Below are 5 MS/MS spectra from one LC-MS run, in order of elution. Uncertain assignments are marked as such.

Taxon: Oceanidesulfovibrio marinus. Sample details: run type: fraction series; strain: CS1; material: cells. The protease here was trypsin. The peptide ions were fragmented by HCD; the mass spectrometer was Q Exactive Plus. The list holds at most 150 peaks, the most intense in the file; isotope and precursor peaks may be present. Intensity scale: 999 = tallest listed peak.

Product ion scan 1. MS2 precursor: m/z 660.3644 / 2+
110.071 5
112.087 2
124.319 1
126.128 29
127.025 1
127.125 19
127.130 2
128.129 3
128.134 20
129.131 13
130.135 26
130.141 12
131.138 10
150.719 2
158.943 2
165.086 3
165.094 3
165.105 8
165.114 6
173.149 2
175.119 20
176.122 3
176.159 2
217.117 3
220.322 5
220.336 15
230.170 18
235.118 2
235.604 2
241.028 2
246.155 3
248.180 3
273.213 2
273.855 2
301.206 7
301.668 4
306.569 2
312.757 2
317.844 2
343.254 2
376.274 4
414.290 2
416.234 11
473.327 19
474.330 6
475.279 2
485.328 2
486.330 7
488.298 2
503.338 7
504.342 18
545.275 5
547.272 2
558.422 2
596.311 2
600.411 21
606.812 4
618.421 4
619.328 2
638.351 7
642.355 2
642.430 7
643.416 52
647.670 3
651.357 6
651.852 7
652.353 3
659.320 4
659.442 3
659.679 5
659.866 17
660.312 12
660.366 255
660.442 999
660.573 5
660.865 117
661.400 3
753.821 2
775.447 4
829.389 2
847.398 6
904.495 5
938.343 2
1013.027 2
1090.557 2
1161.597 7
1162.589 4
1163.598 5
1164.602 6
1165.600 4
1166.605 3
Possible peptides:
#1 [+229.1629]-ADENSTPK[+229.1629] 60%
Ions assigned: tag reporter 126.128, tag reporter 127.125, tag reporter 127.130, tag reporter 128.129, tag reporter 128.134, tag reporter 129.131, tag reporter 130.135, tag reporter 130.141, tag reporter 131.138, tag ion 230.170, a1 273.213, b1 301.206, y1 376.274, b2 416.234, y2 473.327, y2 13C 474.330, b3 545.275, precursor-H2O++ 651.357, precursor-NH3++ 651.852, precursor-NH3++ 13C 652.353, precursor++ 660.366, precursor++ 13C 660.865, y5 775.447, b6-H2O 829.389, b6 847.398, y6 904.495

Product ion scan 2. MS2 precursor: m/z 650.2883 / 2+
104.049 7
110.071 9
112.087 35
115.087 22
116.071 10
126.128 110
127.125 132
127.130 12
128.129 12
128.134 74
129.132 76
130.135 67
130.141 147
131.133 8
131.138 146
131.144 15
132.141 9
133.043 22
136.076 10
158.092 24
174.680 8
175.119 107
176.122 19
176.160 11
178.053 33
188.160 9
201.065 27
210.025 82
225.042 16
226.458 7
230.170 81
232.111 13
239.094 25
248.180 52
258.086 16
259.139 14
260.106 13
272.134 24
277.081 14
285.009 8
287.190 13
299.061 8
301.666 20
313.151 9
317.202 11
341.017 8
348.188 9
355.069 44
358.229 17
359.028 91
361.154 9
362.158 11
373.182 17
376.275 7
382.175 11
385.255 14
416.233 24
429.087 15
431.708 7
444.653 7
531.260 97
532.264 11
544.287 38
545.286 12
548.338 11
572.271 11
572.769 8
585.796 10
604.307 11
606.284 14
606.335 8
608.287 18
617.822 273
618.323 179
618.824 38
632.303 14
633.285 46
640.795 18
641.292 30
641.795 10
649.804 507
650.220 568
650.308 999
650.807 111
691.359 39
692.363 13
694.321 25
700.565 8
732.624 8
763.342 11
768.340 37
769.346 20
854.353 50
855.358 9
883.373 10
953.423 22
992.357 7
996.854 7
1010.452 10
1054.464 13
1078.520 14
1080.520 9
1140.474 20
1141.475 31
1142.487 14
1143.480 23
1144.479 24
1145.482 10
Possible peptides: unidentified

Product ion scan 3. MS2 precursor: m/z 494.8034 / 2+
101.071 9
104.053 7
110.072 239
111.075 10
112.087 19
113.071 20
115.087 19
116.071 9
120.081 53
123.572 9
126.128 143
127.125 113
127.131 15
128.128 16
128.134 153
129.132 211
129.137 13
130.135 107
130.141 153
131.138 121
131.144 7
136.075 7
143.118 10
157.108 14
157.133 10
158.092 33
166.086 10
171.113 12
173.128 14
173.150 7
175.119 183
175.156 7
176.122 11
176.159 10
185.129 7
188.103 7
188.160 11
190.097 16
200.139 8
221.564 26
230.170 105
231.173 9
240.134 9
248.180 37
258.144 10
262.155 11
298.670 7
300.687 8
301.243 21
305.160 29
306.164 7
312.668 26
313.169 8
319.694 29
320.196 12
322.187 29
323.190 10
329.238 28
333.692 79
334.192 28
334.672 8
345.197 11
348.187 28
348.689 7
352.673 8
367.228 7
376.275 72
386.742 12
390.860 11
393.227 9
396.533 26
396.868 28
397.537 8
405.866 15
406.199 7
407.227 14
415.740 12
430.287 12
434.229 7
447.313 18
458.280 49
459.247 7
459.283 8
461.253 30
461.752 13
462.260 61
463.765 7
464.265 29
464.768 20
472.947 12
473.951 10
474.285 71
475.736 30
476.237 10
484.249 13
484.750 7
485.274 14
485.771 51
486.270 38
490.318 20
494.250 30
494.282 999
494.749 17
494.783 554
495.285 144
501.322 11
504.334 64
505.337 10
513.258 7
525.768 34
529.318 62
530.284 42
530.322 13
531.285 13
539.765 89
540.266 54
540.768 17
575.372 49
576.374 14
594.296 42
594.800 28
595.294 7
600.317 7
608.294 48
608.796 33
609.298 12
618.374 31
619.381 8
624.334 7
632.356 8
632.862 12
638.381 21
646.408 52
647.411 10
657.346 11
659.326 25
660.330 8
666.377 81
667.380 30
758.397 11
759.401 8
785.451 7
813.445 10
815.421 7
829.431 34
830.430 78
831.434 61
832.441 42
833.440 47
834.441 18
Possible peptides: no peptide assigned

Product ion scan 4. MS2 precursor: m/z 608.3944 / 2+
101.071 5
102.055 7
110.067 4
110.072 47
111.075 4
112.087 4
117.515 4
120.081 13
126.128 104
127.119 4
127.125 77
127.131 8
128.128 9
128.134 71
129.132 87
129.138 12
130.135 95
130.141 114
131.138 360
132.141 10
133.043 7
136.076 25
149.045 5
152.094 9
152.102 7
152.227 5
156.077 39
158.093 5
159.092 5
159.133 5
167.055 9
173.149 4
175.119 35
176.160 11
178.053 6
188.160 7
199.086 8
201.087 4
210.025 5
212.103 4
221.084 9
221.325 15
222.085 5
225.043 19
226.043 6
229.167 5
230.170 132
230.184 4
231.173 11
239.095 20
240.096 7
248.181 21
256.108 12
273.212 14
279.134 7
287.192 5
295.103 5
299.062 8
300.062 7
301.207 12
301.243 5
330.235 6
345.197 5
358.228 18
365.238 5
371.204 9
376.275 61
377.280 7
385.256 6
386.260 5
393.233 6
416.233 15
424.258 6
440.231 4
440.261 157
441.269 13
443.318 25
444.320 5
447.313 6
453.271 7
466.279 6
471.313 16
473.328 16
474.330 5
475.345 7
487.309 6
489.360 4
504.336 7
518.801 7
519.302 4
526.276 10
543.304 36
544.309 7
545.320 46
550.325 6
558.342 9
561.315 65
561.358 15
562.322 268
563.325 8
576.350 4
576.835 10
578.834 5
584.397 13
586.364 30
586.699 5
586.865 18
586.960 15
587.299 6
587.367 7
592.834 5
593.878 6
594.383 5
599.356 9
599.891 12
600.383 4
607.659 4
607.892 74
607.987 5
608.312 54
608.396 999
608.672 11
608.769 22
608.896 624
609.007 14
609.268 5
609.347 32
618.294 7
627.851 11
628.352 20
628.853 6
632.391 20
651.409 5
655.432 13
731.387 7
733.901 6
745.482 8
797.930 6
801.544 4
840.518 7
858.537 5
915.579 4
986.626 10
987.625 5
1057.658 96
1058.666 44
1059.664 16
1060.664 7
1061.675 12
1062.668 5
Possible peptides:
#1 [+229.1629]-IAGIQAGK[+229.1629] 30%
Ions assigned: imm(Q) 101.071, tag reporter 126.128, tag reporter 127.119, tag reporter 127.125, tag reporter 127.131, tag reporter 128.128, tag reporter 128.134, tag reporter 129.132, tag reporter 129.138, tag reporter 130.135, tag reporter 130.141, tag reporter 131.138, tag reporter 13C 132.141, tag ion 230.170, tag ion 13C 231.173, y1 376.275, y1 13C 377.280, y6-NH3++ 393.233, a3 443.318, a3 13C 444.320, b3 471.313, y3-NH3 487.309, y3 504.336, b4 584.397, precursor-NH3++ 599.891, precursor++ 608.396, precursor++ 13C 608.896, y4 632.391, y5 745.482, b7 840.518

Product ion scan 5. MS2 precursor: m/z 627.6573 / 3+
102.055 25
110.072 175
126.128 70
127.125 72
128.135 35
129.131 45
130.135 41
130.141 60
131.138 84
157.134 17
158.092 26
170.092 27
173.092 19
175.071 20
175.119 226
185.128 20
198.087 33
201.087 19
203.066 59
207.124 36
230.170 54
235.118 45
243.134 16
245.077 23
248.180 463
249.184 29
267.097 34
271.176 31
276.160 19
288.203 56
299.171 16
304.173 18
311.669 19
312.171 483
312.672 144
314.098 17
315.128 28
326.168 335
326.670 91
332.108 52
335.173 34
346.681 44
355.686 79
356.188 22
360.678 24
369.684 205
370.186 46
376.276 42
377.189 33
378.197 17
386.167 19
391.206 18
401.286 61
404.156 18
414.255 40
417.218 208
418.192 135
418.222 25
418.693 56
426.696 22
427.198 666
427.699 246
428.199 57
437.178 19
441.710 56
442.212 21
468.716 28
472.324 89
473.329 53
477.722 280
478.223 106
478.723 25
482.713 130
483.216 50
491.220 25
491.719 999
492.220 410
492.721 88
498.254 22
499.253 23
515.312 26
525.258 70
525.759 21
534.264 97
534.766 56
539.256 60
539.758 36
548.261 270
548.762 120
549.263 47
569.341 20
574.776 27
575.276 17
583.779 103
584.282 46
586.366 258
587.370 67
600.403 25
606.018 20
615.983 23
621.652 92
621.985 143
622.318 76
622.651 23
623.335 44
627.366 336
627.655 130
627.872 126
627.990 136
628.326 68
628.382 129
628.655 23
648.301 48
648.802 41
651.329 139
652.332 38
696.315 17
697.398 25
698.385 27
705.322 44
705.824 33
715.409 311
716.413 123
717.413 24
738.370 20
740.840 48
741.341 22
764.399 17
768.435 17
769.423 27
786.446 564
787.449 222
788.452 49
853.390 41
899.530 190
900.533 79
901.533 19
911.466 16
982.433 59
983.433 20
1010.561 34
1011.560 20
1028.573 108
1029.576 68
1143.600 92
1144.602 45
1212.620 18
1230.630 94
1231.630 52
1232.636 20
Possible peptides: not identified